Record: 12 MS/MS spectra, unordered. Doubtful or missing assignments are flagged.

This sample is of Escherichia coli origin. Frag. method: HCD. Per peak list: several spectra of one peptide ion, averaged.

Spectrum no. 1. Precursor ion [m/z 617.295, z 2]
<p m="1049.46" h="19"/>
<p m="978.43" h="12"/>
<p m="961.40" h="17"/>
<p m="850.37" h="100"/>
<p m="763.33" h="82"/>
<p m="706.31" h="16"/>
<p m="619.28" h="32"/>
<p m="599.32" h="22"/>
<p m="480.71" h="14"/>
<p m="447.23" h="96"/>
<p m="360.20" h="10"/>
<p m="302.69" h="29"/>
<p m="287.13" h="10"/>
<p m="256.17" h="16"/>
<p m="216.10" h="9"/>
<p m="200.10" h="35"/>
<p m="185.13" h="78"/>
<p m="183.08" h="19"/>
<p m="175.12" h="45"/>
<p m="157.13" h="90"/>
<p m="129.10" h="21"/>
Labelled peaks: 157.13 a2; 175.12 y1; 185.13 b2; 200.10 internal AQ; 216.10 internal QS; 256.17 b3; 287.13 internal AQS; 360.20 y3; 447.23 y4; 480.71 y10-H2O++; 619.28 y6; 706.31 y7; 763.33 y8; 850.37 y9; 961.40 y10-NH3; 978.43 y10; 1049.46 y11
Top candidate: ALAQSGSGN[Deamidated]SANR 90%; else ALAQSGSGNSAN[Deamidated]R 5%
The fragments leave the site open.
Protein match: Catecholate siderophore receptor Fiu (fiu, P75780)
Residues: 546-558
Order not shown by the fragments: A1-L2, G8-N9, A11-N12

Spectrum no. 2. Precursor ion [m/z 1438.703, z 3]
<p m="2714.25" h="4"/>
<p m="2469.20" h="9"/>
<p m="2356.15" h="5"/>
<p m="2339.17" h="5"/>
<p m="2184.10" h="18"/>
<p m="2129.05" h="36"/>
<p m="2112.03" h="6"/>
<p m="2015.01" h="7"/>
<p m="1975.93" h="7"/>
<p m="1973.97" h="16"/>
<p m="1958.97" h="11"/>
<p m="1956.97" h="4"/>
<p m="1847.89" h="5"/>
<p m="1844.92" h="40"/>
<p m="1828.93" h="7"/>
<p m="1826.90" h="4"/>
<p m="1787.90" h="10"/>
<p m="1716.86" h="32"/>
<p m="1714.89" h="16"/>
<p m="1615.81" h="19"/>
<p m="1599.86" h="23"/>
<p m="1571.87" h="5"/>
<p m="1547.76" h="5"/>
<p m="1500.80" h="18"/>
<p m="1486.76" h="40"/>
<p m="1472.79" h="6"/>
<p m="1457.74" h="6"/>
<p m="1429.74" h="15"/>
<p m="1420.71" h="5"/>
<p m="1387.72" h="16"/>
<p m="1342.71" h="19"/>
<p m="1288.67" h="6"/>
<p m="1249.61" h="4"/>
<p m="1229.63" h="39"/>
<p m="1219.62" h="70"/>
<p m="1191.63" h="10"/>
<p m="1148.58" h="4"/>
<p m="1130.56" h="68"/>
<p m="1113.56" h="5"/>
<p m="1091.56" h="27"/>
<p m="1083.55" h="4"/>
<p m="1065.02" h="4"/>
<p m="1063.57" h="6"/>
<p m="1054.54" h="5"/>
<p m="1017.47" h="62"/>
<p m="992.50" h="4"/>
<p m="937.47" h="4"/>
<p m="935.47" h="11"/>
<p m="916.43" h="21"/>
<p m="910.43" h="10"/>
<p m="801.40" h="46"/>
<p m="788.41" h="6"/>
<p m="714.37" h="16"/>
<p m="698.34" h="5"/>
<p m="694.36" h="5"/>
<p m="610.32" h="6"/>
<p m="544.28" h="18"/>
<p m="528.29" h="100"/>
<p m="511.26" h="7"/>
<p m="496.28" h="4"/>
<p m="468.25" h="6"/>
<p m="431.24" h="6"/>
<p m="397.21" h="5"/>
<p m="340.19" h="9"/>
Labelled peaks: 340.19 internal PLE; 397.21 internal PLEG; 431.24 y4; 468.25 internal PLEGA; 496.28 internal PALVD; 511.26 y5-NH3; 528.29 y5; 544.28 b6; 610.32 b12++; 694.36 b14++; 714.37 y6; 788.41 b8; 801.40 y7; 916.43 y8; 935.47 b9; 992.50 b10; 1017.47 y9; 1063.57 a11; 1083.55 y21-H2O++; 1091.56 b11; 1130.56 y10; 1191.63 a12; 1219.62 b12; 1229.63 y11; 1342.71 y12; 1387.72 b14; 1429.74 y13; 1472.79 a15; 1486.76 y14; 1500.80 b15; 1571.87 a16; 1599.86 b16; 1615.81 y15; 1714.89 b17; 1716.86 y16; 1787.90 y17; 1826.90 y18-H2O; 1844.92 y18; 1958.97 b19; 1973.97 y19; 2184.10 y21; 2356.15 y23
Top candidate: AGSATRPFFGVQPALVDN[Deamidated]EGN[Deamidated]PLEGATEGSLVITDSWPGQAR 99%
Protein match: Acetyl-coenzyme A synthetase (acs, P27550)
Residues: 434-475
Order not shown by the fragments: A1-R6, P7-F8, P13-A14, N18-E19, G20-N21, P22-L23, G39-R42

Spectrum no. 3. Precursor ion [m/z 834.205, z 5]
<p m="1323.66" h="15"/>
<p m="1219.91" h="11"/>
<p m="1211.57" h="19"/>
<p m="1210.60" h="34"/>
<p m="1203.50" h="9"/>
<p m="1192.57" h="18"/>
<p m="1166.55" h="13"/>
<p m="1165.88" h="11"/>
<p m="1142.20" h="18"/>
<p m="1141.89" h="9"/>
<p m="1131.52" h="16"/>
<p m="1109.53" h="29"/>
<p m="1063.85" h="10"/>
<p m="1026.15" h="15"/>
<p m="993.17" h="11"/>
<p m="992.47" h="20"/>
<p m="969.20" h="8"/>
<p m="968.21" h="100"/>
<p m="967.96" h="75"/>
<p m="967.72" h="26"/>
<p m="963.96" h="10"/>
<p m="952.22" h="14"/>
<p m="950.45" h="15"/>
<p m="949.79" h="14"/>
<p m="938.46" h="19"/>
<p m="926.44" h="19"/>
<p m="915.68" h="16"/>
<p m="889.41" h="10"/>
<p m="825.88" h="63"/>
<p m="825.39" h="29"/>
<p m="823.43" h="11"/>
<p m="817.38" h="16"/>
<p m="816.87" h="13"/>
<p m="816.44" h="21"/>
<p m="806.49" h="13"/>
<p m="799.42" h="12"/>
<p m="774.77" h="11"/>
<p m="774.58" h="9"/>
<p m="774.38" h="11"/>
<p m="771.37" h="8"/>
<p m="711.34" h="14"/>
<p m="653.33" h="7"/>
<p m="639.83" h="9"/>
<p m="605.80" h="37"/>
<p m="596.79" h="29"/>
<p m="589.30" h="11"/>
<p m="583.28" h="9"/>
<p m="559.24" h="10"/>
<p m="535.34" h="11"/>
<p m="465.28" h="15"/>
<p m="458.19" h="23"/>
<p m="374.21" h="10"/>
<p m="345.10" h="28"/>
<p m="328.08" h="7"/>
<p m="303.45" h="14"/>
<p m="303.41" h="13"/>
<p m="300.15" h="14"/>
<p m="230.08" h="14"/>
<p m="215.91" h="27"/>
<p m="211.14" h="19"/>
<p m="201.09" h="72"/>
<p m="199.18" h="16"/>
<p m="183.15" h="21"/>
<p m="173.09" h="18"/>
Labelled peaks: 173.09 a2; 201.09 b2; 300.15 b3; 374.21 internal PLY; 589.30 y5; 774.38 y35^5; 774.58 y35^5 13C; 774.77 y35^5 13C2; 889.41 y8; 926.44 y18-H2O++; 949.79 y26+++; 992.47 y27+++; 1026.15 y28+++; 1063.85 y29+++; 1131.52 b31+++; 1141.89 y31+++; 1192.57 b11; 1219.91 y33+++
Top candidate: AEVPLYASM[Oxidation]LTQAMDYDRILAGSRSHQTGVNGENNSVR 60%; else AEVPLYASMLTQAM[Oxidation]DYDRILAGSRSHQTGVNGENNSVR 30%
The fragments leave the site open.

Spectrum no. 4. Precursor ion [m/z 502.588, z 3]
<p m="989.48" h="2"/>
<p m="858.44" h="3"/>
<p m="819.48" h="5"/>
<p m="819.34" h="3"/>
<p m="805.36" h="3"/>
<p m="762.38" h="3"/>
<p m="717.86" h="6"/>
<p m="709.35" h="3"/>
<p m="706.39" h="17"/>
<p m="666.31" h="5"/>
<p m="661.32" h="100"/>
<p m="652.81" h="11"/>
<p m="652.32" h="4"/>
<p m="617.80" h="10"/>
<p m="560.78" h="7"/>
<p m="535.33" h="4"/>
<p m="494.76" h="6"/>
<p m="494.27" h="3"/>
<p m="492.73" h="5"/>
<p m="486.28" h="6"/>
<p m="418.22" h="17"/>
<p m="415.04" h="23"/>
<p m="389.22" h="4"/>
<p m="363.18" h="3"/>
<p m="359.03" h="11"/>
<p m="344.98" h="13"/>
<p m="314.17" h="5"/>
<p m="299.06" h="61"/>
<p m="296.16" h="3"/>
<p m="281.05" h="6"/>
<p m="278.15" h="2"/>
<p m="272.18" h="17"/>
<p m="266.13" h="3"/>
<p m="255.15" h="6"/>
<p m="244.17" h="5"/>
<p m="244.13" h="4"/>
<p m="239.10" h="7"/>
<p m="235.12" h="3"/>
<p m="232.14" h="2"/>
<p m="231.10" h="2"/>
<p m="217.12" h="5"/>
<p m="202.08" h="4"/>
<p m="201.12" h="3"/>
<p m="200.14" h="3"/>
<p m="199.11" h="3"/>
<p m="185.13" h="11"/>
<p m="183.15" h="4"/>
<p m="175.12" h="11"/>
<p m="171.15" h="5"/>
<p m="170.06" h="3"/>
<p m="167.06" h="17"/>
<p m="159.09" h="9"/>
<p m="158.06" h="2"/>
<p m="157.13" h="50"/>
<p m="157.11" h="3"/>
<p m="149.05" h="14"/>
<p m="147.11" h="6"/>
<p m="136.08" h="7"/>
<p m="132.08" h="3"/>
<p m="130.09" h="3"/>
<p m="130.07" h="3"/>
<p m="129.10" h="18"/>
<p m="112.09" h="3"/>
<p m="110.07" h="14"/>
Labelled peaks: 112.09 imm. R-NH3; 157.11 y1-H2O; 157.13 a2; 175.12 y1; 185.13 b2; 244.17 a3; 560.78 y9++; 617.80 y10++; 652.32 y11-H2O++; 652.81 y11-NH3++; 661.32 y11++; 709.35 y12-NH3++; 717.86 y12++; 858.44 y7-NH3
Top candidate: ALSNNMTRDTLNR 90%
Protein match: Probable transcriptional regulatory protein YebC (yebC, P0A8A0)
Residues: 56-68
Order not shown by the fragments: N5-N12

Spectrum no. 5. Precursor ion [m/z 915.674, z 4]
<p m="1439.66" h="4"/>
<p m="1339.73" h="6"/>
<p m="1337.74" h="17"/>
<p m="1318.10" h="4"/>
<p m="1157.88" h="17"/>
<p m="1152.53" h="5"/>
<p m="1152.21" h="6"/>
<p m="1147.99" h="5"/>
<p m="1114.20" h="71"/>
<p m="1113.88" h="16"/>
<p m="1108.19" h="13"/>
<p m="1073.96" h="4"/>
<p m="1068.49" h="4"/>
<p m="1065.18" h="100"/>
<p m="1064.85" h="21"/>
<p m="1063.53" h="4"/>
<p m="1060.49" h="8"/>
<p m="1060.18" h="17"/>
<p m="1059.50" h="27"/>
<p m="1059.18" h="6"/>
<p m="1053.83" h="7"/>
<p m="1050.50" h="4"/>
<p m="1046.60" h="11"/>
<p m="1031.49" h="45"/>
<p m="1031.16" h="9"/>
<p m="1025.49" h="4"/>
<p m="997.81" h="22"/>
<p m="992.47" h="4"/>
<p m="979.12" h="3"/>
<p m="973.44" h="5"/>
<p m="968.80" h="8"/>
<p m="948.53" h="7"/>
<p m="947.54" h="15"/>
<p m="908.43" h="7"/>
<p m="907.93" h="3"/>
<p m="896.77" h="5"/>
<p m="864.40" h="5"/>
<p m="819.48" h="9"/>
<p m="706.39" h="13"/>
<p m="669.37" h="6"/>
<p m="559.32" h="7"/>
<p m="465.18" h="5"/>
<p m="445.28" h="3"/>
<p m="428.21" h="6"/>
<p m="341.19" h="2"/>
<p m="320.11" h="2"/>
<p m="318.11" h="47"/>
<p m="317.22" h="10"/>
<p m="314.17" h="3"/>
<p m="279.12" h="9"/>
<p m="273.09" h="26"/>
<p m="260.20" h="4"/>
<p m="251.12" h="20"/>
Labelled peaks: 260.20 y2; 317.22 y3; 445.28 y4; 559.32 y5; 669.37 y12++; 706.39 y6; 819.48 y7; 947.54 y8; 948.53 y8 13C; 1046.60 y9; 1337.74 y12
Top candidate: AMFTTSSEN[Deamidated]REYC[Carbamidomethyl]IKPMN[Deamidated]C[Carbamidomethyl]PGHVQIFNQGLK 90%
Protein match: Threonine--tRNA ligase (thrS, P0A8M3)
Residues: 316-346
Order not shown by the fragments: A1-C19, P20-H22, L30-K31

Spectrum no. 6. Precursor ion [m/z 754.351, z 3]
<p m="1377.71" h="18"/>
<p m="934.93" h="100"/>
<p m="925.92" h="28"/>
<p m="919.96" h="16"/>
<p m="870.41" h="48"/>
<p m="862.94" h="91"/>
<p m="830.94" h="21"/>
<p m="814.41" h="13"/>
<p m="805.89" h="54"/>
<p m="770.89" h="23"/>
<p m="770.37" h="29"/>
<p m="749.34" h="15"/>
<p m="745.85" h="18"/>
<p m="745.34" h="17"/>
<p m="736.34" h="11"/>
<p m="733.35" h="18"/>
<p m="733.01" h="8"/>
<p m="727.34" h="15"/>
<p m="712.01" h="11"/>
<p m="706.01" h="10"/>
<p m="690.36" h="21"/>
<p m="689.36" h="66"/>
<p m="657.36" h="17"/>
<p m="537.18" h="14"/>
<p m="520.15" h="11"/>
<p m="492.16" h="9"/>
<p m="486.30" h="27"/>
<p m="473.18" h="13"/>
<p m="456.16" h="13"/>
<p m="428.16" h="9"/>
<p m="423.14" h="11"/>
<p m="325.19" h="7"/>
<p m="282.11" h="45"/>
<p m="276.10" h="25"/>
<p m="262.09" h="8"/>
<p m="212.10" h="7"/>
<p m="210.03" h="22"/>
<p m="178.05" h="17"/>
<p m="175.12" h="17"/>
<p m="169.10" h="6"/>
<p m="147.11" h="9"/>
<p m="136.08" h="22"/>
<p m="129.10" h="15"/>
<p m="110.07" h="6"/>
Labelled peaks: 136.08 imm. Y; 175.12 y1; 212.10 b3-CH4SO; 262.09 internal M[Oxidation]N; 276.10 b3; 325.19 internal PLN; 423.14 b4; 473.18 b5-CH4SO; 486.30 y4; 520.15 b5-NH3; 537.18 b5; 657.36 y11-CH4SO++; 689.36 y11++; 733.01 p-CH4SO+++; 733.35 p-CH4SO+++ 13C; 805.89 y13-NH3++; 814.41 y13++; 830.94 y14-CH4SO++; 862.94 y14++; 919.96 y15++; 1377.71 y11
Top candidate: AGM[Oxidation]M[Oxidation]NPSYPLNYM[Oxidation]EKPLTR 90%
Protein match: Putative lipoprotein AcfD homolog (yghJ, P0CK95)
Residues: 1017-1035
Order not shown by the fragments: A1-M3, S7-Y8, P9-K15, P16-T18

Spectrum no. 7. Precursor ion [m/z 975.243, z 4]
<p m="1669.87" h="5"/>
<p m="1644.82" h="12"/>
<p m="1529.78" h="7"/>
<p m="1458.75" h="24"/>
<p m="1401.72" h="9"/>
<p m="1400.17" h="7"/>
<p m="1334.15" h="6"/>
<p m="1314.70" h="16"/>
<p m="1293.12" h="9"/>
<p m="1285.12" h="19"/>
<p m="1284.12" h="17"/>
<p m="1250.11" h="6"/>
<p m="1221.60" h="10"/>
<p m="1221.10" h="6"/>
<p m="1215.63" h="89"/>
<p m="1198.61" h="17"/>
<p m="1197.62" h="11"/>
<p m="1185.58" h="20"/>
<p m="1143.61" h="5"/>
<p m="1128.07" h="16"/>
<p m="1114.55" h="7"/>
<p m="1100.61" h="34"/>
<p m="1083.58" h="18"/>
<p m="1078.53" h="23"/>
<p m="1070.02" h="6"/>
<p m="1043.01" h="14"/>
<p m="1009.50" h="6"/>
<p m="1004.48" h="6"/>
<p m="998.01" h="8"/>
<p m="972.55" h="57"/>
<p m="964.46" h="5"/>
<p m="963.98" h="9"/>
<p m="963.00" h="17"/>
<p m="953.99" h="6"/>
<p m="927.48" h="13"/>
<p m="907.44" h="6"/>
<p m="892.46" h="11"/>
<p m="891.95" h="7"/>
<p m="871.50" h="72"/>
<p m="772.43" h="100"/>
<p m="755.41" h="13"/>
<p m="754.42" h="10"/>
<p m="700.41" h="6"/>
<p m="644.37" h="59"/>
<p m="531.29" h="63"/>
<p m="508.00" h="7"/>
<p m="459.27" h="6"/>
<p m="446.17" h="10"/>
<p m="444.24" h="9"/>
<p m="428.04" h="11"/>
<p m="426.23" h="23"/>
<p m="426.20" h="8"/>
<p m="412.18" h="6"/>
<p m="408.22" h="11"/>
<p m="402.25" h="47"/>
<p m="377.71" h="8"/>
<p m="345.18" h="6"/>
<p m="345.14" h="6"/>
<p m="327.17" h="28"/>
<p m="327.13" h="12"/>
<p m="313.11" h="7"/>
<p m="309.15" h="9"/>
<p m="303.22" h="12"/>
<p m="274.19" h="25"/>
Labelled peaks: 274.19 y2; 402.25 y3; 459.27 y4; 700.41 y6; 927.48 b19++; 953.99 b20-H2O++; 963.00 b20++; 1070.02 b22-NH3++; 1078.53 b22++; 1143.61 y10; 1221.10 b25++; 1221.60 b25++ 13C; 1285.12 b27++
Top candidate: AAATTVNGGTVHFKGEVVNAAC[Carbamidomethyl]AVDAGSVDQTVQLGQVR 90%
Protein match: Type-1 fimbrial protein, A chain (fimA, P04128)
Residues: 23-61
Order not shown by the fragments: A1-N19, A21-C22, A23-D25, A26-G27, S28-V29, D30-V33, Q34-L35, V38-R39

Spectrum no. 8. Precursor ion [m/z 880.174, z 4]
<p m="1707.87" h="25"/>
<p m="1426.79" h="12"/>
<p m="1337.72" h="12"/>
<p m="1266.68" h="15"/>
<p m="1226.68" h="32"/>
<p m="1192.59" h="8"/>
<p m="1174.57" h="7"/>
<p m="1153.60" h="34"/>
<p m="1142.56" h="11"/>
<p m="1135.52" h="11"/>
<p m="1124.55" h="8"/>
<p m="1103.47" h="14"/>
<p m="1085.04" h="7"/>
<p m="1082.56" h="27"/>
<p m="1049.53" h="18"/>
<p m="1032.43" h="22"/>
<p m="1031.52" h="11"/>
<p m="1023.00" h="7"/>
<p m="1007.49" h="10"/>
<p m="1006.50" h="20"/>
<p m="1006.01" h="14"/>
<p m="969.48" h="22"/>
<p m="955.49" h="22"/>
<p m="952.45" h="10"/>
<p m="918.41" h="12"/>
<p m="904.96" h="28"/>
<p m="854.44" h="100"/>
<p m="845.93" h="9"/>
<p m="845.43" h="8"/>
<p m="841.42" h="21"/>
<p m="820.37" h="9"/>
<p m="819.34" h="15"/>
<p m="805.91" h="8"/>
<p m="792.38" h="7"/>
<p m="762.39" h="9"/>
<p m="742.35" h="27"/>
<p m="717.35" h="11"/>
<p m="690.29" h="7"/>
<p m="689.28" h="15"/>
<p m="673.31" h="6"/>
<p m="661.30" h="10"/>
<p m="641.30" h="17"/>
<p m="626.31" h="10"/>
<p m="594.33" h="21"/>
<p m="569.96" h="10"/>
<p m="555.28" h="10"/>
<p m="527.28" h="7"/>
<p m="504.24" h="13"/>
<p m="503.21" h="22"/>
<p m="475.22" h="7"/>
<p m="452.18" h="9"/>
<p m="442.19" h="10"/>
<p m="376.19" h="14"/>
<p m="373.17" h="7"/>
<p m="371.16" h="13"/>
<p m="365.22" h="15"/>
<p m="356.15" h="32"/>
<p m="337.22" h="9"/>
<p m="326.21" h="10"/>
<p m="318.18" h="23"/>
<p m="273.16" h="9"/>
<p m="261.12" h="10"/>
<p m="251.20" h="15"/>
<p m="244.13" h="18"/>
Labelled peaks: 244.13 y2-H2O; 318.18 b3; 356.15 internal PEE; 371.16 internal PSGE; 373.17 internal VDAS; 376.19 y3; 442.19 internal PSGEA; 503.21 internal PEEF; 504.24 y4; 555.28 internal PSGEAL; 569.96 y16+++; 641.30 y5; 673.31 b6; 742.35 y6; 762.39 y14++; 805.91 y15++; 841.42 y7; 845.43 y16-H2O++; 845.93 y16-NH3++; 854.44 y16++; 904.96 y17++; 952.45 y8-NH3; 955.49 y18++; 969.48 y8; 1006.01 y19++; 1006.50 y19++ 13C; 1049.53 y20++; 1082.56 y9; 1085.04 y21++; 1135.52 b9; 1142.56 y22++; 1153.60 y10; 1266.68 y11; 1337.72 y12; 1707.87 y16
Top candidate: AFVPEEFWEVDASTTTPSGEALALQVTHQNDK 99%
Protein match: DNA topoisomerase 1 (topA, P06612)
Residues: 213-244
Order not shown by the fragments: A1-V3, P4-E6, F7-E9, G19-E20, N30-K32

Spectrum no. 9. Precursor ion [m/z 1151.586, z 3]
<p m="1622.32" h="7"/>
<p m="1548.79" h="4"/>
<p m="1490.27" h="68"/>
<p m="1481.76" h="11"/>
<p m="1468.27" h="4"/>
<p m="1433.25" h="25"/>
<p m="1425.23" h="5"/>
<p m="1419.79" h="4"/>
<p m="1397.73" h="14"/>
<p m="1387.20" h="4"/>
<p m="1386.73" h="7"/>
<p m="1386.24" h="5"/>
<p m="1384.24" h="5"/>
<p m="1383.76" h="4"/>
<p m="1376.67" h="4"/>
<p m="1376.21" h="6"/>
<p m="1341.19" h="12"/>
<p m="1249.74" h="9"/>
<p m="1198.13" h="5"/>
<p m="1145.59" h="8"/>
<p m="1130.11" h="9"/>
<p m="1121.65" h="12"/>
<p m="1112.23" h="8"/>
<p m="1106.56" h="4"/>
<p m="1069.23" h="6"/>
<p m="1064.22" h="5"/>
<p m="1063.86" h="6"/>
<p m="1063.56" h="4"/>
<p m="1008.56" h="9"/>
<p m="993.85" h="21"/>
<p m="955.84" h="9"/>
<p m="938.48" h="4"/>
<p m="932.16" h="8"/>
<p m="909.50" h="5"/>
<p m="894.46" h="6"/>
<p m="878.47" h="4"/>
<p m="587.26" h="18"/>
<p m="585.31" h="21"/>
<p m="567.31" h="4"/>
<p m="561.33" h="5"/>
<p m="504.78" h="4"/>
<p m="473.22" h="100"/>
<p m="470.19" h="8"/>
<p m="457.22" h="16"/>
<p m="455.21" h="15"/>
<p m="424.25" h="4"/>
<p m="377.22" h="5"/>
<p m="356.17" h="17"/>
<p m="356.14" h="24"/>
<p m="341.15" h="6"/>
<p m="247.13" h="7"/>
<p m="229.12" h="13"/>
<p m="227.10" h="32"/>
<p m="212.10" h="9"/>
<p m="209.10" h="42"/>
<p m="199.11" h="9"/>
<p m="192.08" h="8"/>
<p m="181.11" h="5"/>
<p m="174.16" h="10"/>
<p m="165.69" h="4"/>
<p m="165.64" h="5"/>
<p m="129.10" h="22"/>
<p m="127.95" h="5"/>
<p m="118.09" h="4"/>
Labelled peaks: 118.09 y1; 181.11 a2; 199.11 internal PT; 209.10 b2; 212.10 internal PN; 227.10 internal PE; 229.12 y2-H2O; 247.13 y2; 356.14 internal PEE; 356.17 b3; 377.22 internal FTK; 424.25 internal PNIV; 455.21 y4-H2O; 457.22 b4; 473.22 y4; 504.78 b9++; 561.33 b10++; 567.31 b5-H2O; 585.31 b5; 909.50 b8; 1008.56 b9; 1121.65 b10; 1130.11 b21++; 1145.59 p-H2O+++; 1249.74 b11; 1341.19 b25++; 1397.73 b26++; 1433.25 b27++; 1481.76 b28-H2O++; 1490.27 y28-NH3++
Top candidate: AHFTKPNIVIKPNANSRPTGDTTGYLAN[Deamidated]PEEV 98%
Protein match: Probable anaerobic dimethyl sulfoxide reductase chain YnfG (ynfG, P0AAJ1)
Residues: 174-205
Order not shown by the fragments: A1-H2, P6-I8, P12-D21, T22-Y25, P29-E30

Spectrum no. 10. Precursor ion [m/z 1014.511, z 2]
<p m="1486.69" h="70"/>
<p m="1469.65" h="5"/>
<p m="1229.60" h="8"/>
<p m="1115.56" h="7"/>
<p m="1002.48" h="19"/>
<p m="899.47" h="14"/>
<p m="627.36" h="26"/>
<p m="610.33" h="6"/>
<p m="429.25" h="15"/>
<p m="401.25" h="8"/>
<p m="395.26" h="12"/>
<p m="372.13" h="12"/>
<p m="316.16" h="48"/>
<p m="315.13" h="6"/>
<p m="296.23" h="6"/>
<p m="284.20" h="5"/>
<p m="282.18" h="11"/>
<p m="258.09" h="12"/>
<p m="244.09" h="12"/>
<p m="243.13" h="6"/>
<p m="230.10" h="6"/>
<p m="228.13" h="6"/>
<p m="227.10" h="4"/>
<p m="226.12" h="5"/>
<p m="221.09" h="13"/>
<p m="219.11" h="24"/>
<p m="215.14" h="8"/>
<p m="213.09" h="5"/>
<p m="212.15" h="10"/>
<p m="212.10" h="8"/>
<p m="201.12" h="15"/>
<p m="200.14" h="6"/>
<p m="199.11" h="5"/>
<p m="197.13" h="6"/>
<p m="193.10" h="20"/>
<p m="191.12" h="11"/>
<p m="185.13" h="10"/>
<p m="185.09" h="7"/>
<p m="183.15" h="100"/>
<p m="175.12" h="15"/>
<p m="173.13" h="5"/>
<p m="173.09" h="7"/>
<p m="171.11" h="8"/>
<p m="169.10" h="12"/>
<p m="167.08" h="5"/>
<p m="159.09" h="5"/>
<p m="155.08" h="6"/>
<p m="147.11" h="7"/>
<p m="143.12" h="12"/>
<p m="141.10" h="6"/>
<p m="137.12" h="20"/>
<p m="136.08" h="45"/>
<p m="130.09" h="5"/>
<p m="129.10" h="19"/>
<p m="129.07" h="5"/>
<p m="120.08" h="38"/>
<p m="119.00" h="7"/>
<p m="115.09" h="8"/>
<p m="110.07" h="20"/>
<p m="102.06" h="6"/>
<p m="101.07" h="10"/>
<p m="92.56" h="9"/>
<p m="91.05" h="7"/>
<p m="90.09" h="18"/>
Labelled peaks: 101.07 imm. Q; 120.08 imm. F; 175.12 y1; 191.12 a2; 219.11 b2; 316.16 b3; 372.13 internal PC[Carbamidomethyl]N; 401.25 a4; 429.25 b4; 610.33 y5-NH3; 627.36 y5; 899.47 y8; 1002.48 y9; 1115.56 y10; 1229.60 y11; 1469.65 y13-NH3; 1486.69 y13
Top candidate: AFPIIPC[Carbamidomethyl]NLCGSQPNLQR 99%
Protein match: tRNA-cytidine(32) 2-sulfurtransferase (ttcA, P76055)
Residues: 204-221
Order not shown by the fragments: A1-F2, P6-C7, G11-Q13, P14-Q17

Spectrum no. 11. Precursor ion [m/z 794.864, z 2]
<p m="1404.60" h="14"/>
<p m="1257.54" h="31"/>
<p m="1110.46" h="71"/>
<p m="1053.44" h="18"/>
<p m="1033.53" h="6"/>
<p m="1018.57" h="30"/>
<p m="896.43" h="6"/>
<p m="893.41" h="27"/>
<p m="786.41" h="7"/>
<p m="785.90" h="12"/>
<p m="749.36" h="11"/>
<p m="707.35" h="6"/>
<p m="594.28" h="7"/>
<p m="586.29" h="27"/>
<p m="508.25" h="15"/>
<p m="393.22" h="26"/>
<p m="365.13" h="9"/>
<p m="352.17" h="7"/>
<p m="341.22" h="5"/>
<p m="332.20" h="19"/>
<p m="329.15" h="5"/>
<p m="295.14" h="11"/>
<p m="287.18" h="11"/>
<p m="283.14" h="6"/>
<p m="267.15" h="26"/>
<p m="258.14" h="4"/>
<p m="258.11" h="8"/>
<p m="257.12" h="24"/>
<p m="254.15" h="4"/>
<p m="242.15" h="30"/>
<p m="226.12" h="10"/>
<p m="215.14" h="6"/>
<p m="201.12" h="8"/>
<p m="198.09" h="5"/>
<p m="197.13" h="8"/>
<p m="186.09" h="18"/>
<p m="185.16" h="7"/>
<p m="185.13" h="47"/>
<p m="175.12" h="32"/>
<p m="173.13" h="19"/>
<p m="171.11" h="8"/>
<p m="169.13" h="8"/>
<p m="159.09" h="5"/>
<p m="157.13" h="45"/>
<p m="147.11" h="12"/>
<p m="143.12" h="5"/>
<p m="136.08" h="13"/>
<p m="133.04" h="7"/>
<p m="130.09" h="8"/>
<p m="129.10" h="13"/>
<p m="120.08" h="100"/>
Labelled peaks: 120.08 imm. F; 133.04 imm. C(cam); 157.13 a2; 175.12 y1; 185.13 b2; 267.15 internal FF-CO; 295.14 internal FF; 332.20 b3; 352.17 internal FFG; 365.13 internal FGC[Carbamidomethyl]; 393.22 y3; 508.25 y4; 893.41 y8; 1053.44 y9; 1110.46 y10; 1257.54 y11; 1404.60 y12
Top candidate: AIFFGC[Carbamidomethyl]VGNDDFAR 99%
Order not shown by the fragments: A1-I2, V7-D10, F12-A13

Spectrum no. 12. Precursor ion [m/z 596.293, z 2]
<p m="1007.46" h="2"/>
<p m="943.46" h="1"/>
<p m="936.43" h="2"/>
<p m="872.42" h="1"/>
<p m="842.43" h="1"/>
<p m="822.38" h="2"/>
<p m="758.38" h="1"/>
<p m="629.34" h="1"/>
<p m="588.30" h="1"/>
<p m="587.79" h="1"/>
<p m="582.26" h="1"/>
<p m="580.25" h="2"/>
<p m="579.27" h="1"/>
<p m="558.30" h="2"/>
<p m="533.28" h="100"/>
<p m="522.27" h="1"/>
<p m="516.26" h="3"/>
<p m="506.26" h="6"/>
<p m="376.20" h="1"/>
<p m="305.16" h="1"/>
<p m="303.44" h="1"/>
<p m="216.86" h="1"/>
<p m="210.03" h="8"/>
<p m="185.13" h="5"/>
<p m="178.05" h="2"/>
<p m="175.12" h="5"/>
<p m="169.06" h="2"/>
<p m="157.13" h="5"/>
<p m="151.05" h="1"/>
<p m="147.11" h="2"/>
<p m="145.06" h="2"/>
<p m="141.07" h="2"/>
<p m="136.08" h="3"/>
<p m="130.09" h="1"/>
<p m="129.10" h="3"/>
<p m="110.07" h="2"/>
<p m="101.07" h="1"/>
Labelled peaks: 157.13 a2; 175.12 y1; 185.13 b2; 522.27 y4; 587.79 p-NH3++; 588.30 p-NH3++ 13C; 758.38 y7-CH4SO; 822.38 y7; 872.42 y8-CH4SO; 936.43 y8; 943.46 y9-CH4SO; 1007.46 y9
Top candidate: ALANGNELM[Oxidation]SR 90%
Order not shown by the fragments: A1-L2, G5-E7, L8-S10